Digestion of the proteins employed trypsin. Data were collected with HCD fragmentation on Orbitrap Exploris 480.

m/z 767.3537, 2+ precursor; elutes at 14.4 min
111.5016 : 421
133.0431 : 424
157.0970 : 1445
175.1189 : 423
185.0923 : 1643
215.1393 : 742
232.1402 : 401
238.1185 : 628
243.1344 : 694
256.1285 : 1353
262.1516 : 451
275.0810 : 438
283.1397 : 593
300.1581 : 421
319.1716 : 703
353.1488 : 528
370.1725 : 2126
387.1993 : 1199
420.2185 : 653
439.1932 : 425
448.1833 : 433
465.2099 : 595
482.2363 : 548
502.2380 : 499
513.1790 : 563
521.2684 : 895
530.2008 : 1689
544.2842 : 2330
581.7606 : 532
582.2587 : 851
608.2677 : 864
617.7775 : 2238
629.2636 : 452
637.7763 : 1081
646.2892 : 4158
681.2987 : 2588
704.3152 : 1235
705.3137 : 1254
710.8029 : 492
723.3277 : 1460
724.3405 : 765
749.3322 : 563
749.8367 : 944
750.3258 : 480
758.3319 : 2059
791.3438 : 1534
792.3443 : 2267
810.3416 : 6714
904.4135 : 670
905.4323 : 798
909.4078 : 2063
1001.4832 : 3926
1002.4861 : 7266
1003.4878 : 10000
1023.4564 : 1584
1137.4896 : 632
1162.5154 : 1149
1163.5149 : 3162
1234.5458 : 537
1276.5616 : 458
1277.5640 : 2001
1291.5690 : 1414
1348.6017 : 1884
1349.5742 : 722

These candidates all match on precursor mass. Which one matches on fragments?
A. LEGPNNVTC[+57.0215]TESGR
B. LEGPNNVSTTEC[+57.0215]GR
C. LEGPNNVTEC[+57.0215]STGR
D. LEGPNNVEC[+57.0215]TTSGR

Option D.

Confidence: almost certain, 99%
Explained peaks: {"y1": 175.1189, "y2": 232.1402, "y3": 319.1716, "y4": 420.2185, "y5": 521.2684, "y6": 681.2987, "y7": 810.3416, "y8": 909.4078, "y9": 1023.4564, "y10": 1137.4896, "y11": 1234.5458, "y11 2+": 617.7775, "y12": 1291.5690, "y12 2+": 646.2892, "y13 2+": 710.8029, "b2": 243.1344, "b3": 300.1581, "y12-NH3 2+": 637.7763, "b6-NH3": 608.2677, "a2": 215.1393, "imm. C(cam)": 133.0431}
Probable second peptide in the scan: SPANC[+57.0215]PLSC[+57.0215]PANSR, 2+, precursor 765.85. Ions: b2 185.0923, b3 256.1285, y2 262.1516, b4 370.1725, b5 530.2008, y5 544.2842, y6 704.3152, y7 791.3438, y9 1001.4832